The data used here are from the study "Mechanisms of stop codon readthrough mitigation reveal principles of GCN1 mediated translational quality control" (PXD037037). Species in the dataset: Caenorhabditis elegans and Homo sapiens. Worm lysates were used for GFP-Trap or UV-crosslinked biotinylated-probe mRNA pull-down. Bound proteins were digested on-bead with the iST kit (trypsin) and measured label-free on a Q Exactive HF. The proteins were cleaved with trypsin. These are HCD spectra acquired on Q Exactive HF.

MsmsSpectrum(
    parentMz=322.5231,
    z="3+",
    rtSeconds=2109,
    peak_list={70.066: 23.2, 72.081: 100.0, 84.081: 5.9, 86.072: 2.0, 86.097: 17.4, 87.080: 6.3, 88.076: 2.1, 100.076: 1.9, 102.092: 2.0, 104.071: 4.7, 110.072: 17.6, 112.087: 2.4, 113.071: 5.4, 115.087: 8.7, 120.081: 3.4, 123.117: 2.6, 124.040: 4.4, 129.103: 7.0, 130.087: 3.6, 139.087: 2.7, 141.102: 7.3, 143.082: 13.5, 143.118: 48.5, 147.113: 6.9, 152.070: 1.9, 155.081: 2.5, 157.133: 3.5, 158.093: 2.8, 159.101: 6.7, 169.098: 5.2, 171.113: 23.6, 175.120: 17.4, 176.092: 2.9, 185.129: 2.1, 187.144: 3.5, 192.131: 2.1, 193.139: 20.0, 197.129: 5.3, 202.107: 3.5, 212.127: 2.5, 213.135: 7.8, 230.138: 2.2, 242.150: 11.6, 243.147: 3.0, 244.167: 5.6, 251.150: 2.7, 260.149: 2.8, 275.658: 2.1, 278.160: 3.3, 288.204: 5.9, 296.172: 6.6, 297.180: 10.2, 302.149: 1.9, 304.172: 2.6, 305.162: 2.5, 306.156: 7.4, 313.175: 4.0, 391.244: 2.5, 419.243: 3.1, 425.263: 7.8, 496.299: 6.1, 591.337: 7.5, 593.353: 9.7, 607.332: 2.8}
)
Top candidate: unknown
Measured neutral mass: 964.547 Da